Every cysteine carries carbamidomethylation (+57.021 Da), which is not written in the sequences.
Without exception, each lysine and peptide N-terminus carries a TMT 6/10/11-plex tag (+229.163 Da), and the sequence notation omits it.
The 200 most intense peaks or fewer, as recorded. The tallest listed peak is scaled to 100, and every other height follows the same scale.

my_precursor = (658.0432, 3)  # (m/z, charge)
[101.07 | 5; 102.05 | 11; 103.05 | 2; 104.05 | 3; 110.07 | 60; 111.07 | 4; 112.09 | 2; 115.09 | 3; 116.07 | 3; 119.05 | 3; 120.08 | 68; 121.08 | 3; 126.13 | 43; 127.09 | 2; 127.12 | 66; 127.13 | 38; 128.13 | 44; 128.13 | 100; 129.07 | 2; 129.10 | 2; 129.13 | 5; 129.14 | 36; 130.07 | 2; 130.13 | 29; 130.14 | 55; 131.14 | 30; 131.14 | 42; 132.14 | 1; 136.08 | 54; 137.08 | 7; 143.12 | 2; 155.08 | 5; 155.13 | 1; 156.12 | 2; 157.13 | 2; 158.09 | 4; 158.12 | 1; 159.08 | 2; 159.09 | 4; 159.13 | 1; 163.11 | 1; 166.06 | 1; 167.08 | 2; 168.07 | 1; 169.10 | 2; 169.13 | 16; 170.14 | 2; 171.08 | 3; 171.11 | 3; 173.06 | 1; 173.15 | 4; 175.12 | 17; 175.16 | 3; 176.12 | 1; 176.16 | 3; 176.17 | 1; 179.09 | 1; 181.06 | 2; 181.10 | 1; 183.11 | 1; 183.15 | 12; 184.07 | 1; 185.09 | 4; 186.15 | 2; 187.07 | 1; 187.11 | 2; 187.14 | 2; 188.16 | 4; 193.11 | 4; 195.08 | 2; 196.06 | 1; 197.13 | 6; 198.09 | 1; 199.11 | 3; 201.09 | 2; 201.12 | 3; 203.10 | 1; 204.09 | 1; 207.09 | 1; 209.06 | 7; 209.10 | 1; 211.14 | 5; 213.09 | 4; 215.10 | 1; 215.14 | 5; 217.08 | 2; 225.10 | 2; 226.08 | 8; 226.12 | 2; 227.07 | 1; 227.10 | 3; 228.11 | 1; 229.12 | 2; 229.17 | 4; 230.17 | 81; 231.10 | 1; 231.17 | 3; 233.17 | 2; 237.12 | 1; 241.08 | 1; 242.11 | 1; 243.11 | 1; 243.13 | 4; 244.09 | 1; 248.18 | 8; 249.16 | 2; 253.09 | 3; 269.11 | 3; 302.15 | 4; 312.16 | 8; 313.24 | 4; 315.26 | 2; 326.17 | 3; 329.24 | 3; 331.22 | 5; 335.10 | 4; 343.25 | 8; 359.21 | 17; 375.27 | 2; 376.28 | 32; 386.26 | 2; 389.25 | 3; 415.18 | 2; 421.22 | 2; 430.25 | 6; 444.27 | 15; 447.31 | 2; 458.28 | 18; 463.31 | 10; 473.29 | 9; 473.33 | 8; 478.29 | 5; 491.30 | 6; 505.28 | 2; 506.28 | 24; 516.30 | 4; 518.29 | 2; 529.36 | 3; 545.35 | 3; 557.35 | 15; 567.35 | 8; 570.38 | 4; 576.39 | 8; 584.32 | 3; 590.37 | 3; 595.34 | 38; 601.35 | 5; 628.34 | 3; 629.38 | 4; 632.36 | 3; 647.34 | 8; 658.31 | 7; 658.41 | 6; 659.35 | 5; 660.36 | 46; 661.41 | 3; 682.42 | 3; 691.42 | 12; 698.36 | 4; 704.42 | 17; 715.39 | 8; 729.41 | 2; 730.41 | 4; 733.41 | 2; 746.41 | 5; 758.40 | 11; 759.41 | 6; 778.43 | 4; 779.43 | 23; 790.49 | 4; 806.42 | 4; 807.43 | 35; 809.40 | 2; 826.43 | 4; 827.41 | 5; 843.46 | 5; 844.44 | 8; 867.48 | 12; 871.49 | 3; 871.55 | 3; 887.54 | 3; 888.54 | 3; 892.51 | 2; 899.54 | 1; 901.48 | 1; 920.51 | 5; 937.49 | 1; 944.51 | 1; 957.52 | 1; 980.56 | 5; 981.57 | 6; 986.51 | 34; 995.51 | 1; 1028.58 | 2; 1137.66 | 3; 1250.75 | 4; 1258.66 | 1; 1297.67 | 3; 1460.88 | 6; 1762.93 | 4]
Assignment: LDHYLDVPVDLSK (99%)
PTMs: only the fixed ones
Monoisotopic mass: 1971.1083 Da
Precursor mass error: -0.3 ppm
Bonds covered: 12 of 12
Species: Homo sapiens
Order not shown by the fragments: none
Matched peaks: 110.07: imm H, 111.07: imm H iso1, 126.13: tag reporter, 127.12: tag reporter, 127.13: tag reporter, 128.13: tag reporter, 128.13: tag reporter, 129.13: tag reporter, 129.14: tag reporter, 130.13: tag reporter, 130.14: tag reporter, 131.14: tag reporter, 131.14: tag reporter, 132.14: tag reporter iso1, 136.08: imm Y, 137.08: imm Y iso1, 230.17: intact tag, 231.17: intact tag iso1, 312.16: int. DVP, 315.26: a1, 343.25: b1, 376.28: y1, 458.28: b2, 463.31: y2, 567.35: a3, 576.39: y3, 595.34: b3, 691.42: y4, 730.41: a4, 746.41: b11-H2O++, 758.40: b4, 759.41: b4 iso1, 790.49: y5, 871.49: b5, 887.54: y6, 888.54: y6 iso1, 986.51: b6

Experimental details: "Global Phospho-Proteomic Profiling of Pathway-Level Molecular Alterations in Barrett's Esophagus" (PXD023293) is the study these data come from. In terms of species, the sample is from Homo sapiens. Experimental condition: material: esophageal biopsy; multiplexed: Barrett's esophagus, paired adjacent normal and non-Barrett's control biopsies. The protein sample was treated with trypsin for digestion. Acquisition was done on Q Exactive HF-X. These are deconvoluted peaks, so an ion of higher charge, the precursor included, can appear at its 1+ m/z.